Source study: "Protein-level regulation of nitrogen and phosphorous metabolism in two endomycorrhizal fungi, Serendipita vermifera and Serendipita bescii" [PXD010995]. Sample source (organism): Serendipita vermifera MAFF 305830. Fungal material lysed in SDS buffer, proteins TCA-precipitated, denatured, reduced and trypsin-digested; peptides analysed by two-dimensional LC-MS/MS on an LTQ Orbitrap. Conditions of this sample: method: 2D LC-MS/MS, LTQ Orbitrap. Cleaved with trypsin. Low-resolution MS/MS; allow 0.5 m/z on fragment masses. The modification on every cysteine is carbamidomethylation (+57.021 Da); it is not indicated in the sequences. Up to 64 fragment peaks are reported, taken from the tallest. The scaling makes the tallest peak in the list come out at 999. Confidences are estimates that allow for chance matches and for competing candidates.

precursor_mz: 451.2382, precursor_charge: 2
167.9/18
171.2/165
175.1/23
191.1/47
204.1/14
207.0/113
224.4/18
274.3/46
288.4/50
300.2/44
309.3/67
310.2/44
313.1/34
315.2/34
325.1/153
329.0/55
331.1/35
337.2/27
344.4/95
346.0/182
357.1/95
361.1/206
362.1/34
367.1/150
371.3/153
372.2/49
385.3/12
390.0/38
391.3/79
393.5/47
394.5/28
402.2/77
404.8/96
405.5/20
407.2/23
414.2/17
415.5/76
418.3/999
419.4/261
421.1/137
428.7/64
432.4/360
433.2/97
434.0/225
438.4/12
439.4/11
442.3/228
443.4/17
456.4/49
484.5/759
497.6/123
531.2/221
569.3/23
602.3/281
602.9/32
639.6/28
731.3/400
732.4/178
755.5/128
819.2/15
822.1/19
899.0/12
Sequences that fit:
1. AVEALGADR - 99%
Formula: C37H64N12O14
Share of listed intensity explained: 56%
Protein match: 5-methyltetrahydropteroyltriglutamate--homocysteine S-methyltransferase (M408DRAFT_67761, A0A0C3AYI7)
Protein's organism: Serendipita vermifera
Measured neutral mass: 900.462 Da
Order taken from the database: A1-V2, A7-D8
Marked peaks: 171.2: b2, 175.1: y1, 300.2: b3, 361.1: y3, 362.1: y3 M+1, 371.3: b4, 372.2: b4 M+1, 418.3: y4, 419.4: y4 M+1, 442.3: precursor-H2O^2, 484.5: b5, 531.2: y5, 602.3: y6, 731.3: y7, 732.4: y7 M+1